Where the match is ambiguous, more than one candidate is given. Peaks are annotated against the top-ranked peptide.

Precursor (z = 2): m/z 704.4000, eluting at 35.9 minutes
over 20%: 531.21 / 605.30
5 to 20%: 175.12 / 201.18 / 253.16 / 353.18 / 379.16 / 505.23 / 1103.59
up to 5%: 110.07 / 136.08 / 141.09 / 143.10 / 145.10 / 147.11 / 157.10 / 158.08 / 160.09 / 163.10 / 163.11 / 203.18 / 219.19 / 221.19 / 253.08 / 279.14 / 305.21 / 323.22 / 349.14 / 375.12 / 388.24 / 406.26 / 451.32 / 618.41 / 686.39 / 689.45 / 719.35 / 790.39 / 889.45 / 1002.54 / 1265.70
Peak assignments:
y1+ +R: 175.12
y6+: 719.35
y7+ +A: 790.39
y8+ +V: 889.45
y9+ +L: 1002.54
b1+ +(itraq8)-T: 406.26
b3+ +LV: 618.41
b4+ +A: 689.45
Rank 1: (itraq8)-TLVAMGVQER
Estimated confidence: probable
Elemental formula: C53[13C]7H106N17[15N]O18S
Theoretical neutral mass: 1406.7858 Da
Precursor mass error: -0.3 ppm
Cleavages seen: 5 of 9
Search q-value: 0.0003
Species: Penaeus vannamei
Measured neutral mass: 1406.785 Da
Order not shown by the fragments: M5-E9

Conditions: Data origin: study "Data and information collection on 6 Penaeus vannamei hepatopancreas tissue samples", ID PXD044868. This sample is of Penaeus vannamei origin. Proteolytic enzyme: trypsin. Analysis was carried out on Q Exactive HF.